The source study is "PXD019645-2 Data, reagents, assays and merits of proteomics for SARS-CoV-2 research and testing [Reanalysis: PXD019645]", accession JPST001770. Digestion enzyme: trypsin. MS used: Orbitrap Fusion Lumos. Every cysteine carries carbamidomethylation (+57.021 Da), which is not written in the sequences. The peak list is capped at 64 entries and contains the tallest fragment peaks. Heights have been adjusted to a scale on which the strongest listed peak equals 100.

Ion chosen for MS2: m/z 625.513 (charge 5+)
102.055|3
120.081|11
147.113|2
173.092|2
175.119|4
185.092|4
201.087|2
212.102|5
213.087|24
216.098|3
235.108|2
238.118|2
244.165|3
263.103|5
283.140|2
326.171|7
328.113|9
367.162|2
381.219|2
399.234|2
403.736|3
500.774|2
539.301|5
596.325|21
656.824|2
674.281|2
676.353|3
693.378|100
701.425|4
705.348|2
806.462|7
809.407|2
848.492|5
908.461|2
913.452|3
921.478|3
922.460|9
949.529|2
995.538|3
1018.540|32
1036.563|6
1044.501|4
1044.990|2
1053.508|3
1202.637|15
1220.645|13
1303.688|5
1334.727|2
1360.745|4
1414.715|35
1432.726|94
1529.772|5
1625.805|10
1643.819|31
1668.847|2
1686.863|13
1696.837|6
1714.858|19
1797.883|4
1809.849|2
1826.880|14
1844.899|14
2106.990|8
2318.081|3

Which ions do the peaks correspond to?
175.119: y1 +R
539.301: y5
596.325: y6 +G
693.378: y7 +P
806.462: y8 +L
403.736: y8^2
921.478: y9 +D
1018.540: y10 +P
705.348: y13^2 +EFD
399.234: b3 +ELR
995.538: b9
1220.645: b11 +PQ
1432.726: b13 +PD
1529.772: b14 +P
1643.819: b15 +N
1714.858: b16 +A
922.460: b17^2 +E
1053.508: b19^2 +FD
2318.081: b21 +PD
676.353: y7-NH3
500.774: y10-H2O^2
381.219: b3-H2O
1202.637: b11-H2O
1414.715: b13-H2O
1625.805: b15-H2O
1696.837: b16-H2O
1826.880: b17-NH3
913.452: b17-H2O^2
1044.501: b19-H2O^2
1044.990: b19-NH3^2
102.055: a1
1686.863: a16
173.092: AE-CO internal
185.092: PD-CO internal
201.087: AE internal
212.102: PN internal
213.087: PD internal
216.098: GSA internal
235.108: FD-CO internal
263.103: FD internal
283.140: PQG internal
326.171: PDL internal
328.113: DPD internal
674.281: PNAEFD internal
120.081: immonium F

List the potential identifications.
ELRPQGSARPQPDPNAEFDPDLPGGGLHR (confidence 99%)

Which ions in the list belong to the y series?
y1, y5, y6, y7, y8, y9, y10 and y13.

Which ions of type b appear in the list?
b3, b9, b11, b13, b14, b15, b16, b17, b19 and b21.